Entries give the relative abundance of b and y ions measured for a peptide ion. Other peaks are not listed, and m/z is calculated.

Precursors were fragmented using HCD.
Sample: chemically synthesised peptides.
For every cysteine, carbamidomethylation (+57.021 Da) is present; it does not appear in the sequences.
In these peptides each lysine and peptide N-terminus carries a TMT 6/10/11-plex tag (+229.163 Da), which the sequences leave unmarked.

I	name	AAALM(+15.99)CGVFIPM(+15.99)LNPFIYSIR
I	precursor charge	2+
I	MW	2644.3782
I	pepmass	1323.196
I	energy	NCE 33
m/z,intensità,assegnazione
175.119,34,y1
288.203,7,y2
301.207,45,b1
372.244,55,b2
375.235,17,y3
443.282,100,b3
538.298,38,y4
556.366,100,b4
651.382,10,y5
703.401,34,b5
798.451,7,y6
863.432,17,b6
895.504,52,y7
920.453,10,b7
1009.547,24,y8
1019.522,41,b8
1122.631,14,y9
1166.590,55,b9
1269.666,7,y10
1279.674,90,b10
1366.719,76,y11
1479.803,7,y12
1626.871,10,y13
$$$$

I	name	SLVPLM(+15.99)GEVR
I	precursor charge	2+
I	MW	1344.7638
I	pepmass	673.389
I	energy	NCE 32
m/z,intensità,assegnazione
175.119,22,y1
274.187,56,y2
317.202,22,b1
430.286,33,b2
529.355,100,b3
739.492,11,b5
817.424,33,y7
1072.591,11,b8
$$$$

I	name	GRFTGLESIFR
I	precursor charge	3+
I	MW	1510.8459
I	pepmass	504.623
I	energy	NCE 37
m/z,intensità,assegnazione
175.119,56,y1
222.150,17,b2^2
287.192,2,b1
295.684,1,b3^2
322.187,16,y2
346.208,1,b4^2
374.719,6,b5^2
431.261,10,b6^2
435.271,11,y3
443.293,1,b2
495.782,58,b7^2
522.303,67,y4
539.298,100,b8^2
595.840,34,b9^2
651.346,63,y5
669.374,21,b10^2
748.430,4,b5
764.430,17,y6
821.452,41,y7
861.514,1,b6
922.499,16,y8
990.557,7,b7
1069.568,12,y9
1077.589,15,b8
1190.673,3,b9
$$$$

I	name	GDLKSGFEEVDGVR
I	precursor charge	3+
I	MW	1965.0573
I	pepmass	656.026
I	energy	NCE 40
m/z,intensità,assegnazione
175.119,56,y1
274.187,5,y2
287.192,9,b1
331.209,100,y3
402.219,35,b2
436.784,4,b4^2
446.236,7,y4
480.300,3,b5^2
508.811,6,b6^2
515.303,6,b3
545.304,7,y5
582.345,7,b7^2
646.866,10,b8^2
674.347,7,y6
711.387,10,b9^2
760.922,3,b10^2
782.930,4,y12^2
818.435,6,b11^2
840.444,3,y13^2
1007.479,4,y9
1094.511,5,y10
$$$$

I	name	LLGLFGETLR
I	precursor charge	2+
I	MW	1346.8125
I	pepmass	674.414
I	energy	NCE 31
m/z,intensità,assegnazione
175.119,71,y1
288.203,3,y2
343.254,80,b1
389.251,43,y3
456.338,57,b2
513.360,28,b3
575.315,14,y5
626.444,41,b4
722.383,30,y6
773.512,30,b5
830.534,19,b6
835.467,13,y7
892.489,71,y8
959.576,56,b7
1005.573,100,y9
1060.624,39,b8
1173.708,29,b9
$$$$

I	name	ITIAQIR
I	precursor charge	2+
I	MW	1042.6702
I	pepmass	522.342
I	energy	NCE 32
m/z,intensità,assegnazione
175.119,82,y1
288.203,5,y2
343.254,47,b1
416.262,3,y3
444.302,22,b2
487.299,11,y4
557.386,42,b3
600.383,14,y5
628.423,53,b4
701.430,80,y6
756.482,100,b5
869.566,29,b6
$$$$

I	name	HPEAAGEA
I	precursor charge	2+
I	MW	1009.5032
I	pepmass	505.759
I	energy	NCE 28
m/z,intensità,assegnazione
219.098,4,y2
276.119,7,y3
332.684,64,b4^2
347.156,5,y4
367.229,43,b1
368.203,59,b5^2
396.714,76,b6^2
418.193,4,y5
461.235,100,b7^2
593.324,21,b3
644.289,8,y7
664.362,25,b4
735.399,29,b5
792.420,24,b6
921.463,5,b7
$$$$

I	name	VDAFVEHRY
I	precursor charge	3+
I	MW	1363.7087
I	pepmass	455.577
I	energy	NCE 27
m/z,intensità,assegnazione
238.124,8,y3^2
302.646,5,y4^2
329.239,2,b1
338.182,6,y2
352.180,9,y5^2
425.714,3,y6^2
444.266,29,b2
461.233,4,y7^2
475.241,46,y3
515.303,87,b3
604.284,81,y4
662.371,100,b4
703.352,40,y5
761.440,15,b5
850.421,3,y6
890.482,5,b6
$$$$

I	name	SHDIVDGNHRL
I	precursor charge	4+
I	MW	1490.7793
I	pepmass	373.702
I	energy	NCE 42
m/z,intensità,assegnazione
132.102,3,y1
213.135,32,y3^2
227.634,75,b2^2
270.156,2,y4^2
285.148,100,b3^2
288.203,36,y2
298.667,4,y5^2
317.202,61,b1
341.690,4,b4^2
356.180,3,y6^2
425.262,22,y3
454.261,36,b2
539.305,4,y4
569.288,88,b3
596.326,21,y5
682.372,3,b4
711.353,15,y6
810.422,3,y7
$$$$

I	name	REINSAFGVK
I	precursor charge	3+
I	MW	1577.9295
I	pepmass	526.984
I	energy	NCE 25
m/z,intensità,assegnazione
193.639,2,b1^2
238.176,4,y2^2
258.161,13,b2^2
314.703,3,b3^2
340.221,19,y4^2
371.724,14,b4^2
376.276,58,y1
415.240,29,b5^2
450.759,77,b6^2
475.344,23,y2
515.314,5,b2
524.293,88,b7^2
532.366,100,y3
552.804,37,b8^2
602.338,30,b9^2
679.434,58,y4
742.441,4,b4
750.471,10,y5
829.473,4,b5
837.503,7,y6
900.510,23,b6
1047.578,4,b7
1064.630,5,y8
1104.600,5,b8
$$$$

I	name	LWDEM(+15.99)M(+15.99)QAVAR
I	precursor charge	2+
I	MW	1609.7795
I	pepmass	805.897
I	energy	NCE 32
m/z,intensità,assegnazione
175.119,43,y1
246.156,10,y2
343.254,77,b1
345.224,3,y3
416.262,7,y4
529.334,23,b2
544.320,13,y5
644.361,100,b3
691.356,3,y6
773.403,60,b4
920.439,10,b5
967.434,7,y8
1268.540,3,y10
$$$$